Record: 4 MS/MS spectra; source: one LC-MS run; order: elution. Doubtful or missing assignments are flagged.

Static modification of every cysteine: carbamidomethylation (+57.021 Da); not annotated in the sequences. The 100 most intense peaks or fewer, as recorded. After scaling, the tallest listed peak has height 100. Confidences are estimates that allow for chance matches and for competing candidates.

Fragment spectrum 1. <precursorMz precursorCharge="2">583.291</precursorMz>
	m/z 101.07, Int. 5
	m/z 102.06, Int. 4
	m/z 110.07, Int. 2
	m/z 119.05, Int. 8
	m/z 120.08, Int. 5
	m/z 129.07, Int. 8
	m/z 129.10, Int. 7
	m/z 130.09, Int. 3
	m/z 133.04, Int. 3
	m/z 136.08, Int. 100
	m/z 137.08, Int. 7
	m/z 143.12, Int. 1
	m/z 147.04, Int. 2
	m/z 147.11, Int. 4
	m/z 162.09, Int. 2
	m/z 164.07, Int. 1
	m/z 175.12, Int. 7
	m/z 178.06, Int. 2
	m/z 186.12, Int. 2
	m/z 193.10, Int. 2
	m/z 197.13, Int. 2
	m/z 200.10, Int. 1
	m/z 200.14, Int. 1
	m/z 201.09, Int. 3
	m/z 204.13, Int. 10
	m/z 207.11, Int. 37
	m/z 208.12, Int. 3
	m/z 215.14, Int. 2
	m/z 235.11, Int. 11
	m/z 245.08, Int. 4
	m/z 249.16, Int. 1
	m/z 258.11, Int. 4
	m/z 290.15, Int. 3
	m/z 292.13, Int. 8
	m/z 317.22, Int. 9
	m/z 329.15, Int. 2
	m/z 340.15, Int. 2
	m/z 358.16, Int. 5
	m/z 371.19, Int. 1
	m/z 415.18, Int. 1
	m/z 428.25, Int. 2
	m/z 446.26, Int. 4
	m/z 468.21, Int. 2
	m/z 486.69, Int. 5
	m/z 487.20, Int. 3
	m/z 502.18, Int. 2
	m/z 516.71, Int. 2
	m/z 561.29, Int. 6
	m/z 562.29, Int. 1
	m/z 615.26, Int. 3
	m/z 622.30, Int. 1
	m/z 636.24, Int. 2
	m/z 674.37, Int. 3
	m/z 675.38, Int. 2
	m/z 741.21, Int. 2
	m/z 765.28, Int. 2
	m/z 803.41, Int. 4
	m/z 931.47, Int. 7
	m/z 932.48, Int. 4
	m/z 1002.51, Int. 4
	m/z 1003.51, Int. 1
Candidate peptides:
- YAGAEIDELGK, 0.99
Explained peaks:
136.08 immonium Y
207.11 a2
235.11 b2
204.13 y2
317.22 y3
292.13 b3
129.07 int AG
931.47 y9
129.10 y1-18
137.08 immonium Y isotope
561.29 y5
358.16 int EID
101.07 int AG-28
1002.51 y10
245.08 int DE
147.11 y1
446.26 y4
932.48 y9 isotope
258.11 int GAE
102.06 immonium E
803.41 y7
674.37 y6
130.09 y1-17
208.12 a2 isotope
201.09 int AE
675.38 y6 isotope
329.15 int AGAE
186.12 y2-18
340.15 int EID-18
428.25 y4-18
1003.51 y10 isotope
200.10 int AGA
562.29 y5 isotope
371.19 int GAEI
415.18 int DELG

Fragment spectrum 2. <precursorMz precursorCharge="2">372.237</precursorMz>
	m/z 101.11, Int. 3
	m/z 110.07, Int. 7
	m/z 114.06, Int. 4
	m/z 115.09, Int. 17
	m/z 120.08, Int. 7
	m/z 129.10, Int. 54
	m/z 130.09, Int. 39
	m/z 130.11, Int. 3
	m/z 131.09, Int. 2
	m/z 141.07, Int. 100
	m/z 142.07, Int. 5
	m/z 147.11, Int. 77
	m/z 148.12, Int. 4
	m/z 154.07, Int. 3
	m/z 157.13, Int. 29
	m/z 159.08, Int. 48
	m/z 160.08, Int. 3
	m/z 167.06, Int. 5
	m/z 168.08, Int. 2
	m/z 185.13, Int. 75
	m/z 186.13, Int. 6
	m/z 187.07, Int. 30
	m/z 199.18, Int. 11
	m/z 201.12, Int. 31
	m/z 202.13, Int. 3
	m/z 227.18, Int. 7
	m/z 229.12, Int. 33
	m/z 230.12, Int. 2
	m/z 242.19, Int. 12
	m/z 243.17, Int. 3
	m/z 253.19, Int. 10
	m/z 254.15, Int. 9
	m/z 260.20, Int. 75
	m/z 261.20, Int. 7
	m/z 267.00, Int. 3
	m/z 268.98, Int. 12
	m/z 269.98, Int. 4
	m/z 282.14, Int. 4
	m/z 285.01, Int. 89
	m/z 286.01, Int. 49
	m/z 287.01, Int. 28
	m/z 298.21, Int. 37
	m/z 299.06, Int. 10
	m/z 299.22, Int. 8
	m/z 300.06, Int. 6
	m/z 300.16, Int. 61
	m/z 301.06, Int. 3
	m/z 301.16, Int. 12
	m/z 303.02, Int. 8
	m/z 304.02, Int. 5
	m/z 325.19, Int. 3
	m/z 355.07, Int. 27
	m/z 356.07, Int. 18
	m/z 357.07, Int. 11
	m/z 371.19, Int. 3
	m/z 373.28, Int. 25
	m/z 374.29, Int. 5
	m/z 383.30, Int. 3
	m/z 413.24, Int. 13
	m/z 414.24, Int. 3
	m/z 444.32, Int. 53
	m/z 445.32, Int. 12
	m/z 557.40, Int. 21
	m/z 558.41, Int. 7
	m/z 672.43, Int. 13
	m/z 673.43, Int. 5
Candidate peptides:
- ADIALLK, 0.80
- anything else, 0.20
Explained peaks:
147.11 y1
260.20 y2
300.16 b3
129.10 y1-18
444.32 y4
159.08 a2
130.09 y1-17
298.21 int IAL
187.07 b2
557.40 y5
413.24 int DIAL
672.43 y6
242.19 y2-18
301.16 b3 isotope
445.32 y4 isotope
299.22 int IAL isotope
261.20 y2 isotope
558.41 y5 isotope
673.43 y6 isotope
282.14 b3-18
148.12 y1 isotope
130.11 y1-18 isotope
243.17 y2-17
160.08 a2 isotope
101.11 immonium K
414.24 int DIAL isotope
131.09 y1-17 isotope

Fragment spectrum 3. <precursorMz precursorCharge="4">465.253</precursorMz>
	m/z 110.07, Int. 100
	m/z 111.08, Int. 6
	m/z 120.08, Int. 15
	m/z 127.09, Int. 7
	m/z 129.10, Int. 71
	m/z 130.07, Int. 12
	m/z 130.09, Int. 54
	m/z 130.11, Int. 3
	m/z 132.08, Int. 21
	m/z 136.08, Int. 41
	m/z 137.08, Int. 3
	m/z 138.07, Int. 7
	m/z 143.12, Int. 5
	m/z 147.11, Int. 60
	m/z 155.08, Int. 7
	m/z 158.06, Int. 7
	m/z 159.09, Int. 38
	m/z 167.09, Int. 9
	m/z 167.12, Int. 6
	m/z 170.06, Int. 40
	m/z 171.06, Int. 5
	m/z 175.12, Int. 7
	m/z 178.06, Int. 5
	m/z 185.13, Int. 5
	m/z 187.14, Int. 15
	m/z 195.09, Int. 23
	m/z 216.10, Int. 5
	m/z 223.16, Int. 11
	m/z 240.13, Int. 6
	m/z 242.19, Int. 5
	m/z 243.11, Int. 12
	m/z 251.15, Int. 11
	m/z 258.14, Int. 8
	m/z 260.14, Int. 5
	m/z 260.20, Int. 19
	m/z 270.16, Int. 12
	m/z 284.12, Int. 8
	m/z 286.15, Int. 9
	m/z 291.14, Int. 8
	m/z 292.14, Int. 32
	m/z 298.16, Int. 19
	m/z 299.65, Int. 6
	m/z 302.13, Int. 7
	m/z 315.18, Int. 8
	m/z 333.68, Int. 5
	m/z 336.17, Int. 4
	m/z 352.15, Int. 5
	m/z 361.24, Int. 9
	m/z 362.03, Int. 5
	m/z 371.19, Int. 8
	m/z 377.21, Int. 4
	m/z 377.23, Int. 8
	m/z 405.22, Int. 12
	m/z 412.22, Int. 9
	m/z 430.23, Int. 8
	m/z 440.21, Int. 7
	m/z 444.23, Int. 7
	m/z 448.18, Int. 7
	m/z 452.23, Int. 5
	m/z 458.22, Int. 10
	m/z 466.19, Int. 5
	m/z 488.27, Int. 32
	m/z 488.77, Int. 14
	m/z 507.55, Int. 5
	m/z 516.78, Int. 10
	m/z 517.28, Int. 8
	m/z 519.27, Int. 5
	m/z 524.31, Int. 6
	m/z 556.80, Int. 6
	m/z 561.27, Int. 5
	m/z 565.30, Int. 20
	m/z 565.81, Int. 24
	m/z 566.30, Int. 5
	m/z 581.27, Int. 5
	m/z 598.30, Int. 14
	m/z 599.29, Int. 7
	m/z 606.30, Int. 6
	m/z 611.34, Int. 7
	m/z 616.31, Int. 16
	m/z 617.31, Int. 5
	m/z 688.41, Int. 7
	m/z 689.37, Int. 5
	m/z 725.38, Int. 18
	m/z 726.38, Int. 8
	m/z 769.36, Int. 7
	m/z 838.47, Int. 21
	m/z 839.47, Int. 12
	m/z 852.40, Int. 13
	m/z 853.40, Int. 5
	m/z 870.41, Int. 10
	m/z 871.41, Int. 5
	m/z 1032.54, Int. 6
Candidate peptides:
- WKEATIPGHLNSYTIK, 0.99
Explained peaks:
110.07 immonium H
129.10 y1-18
147.11 y1
130.09 y1-17
136.08 immonium Y
159.09 immonium W
292.14 int PGH
488.27 y8^2
565.81 y10^2 isotope
195.09 int GH
838.47 y7
565.30 y10^2
298.16 b2-17
260.20 y2
725.38 y6
616.31 b5
598.30 b5-18
488.77 y8^2 isotope
405.22 int IPGH
839.47 y7 isotope
251.15 int HL
223.16 int HL-28
516.78 y9^2
361.24 y3
167.09 int GH-28
284.12 int EAT-18
517.28 y9^2 isotope
315.18 b2
726.38 y6 isotope
430.23 int KEAT
258.14 int KE
611.34 y5
444.23 b3
127.09 int PG-28
155.08 int PG
302.13 int EAT
556.80 y10-17^2
1032.54 y9
524.31 y4
299.65 b5-18^2
606.30 int PGHLNS
240.13 int KE-18
111.08 immonium H isotope
519.27 int PGHLN
566.30 y10^2 2nd isotope
452.23 int HLNS
617.31 b5 isotope
242.19 y2-18
352.15 int SYT
466.19 int NSYT
377.21 y10^3
137.08 immonium Y isotope
130.11 y1-18 isotope

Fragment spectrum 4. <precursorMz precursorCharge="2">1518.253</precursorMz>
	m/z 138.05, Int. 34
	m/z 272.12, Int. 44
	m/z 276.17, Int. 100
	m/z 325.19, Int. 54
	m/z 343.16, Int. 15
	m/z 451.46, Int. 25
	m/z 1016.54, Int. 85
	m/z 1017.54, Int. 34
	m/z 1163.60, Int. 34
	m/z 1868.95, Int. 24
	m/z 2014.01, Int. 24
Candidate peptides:
- DGVAQEPVQVGSPTIEHQFPLGAVTSDTR, 0.60
- anything else, 0.40
Explained peaks:
276.17 y2
1016.54 y10
325.19 int PVQ
272.12 b3
1017.54 y10 isotope
1163.60 y11
1868.95 y17
343.16 b4

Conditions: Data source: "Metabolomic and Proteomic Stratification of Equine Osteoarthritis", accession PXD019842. The sample is from Equus caballus. Digestion of the proteins employed trypsin. Instrument of acquisition: Q Exactive.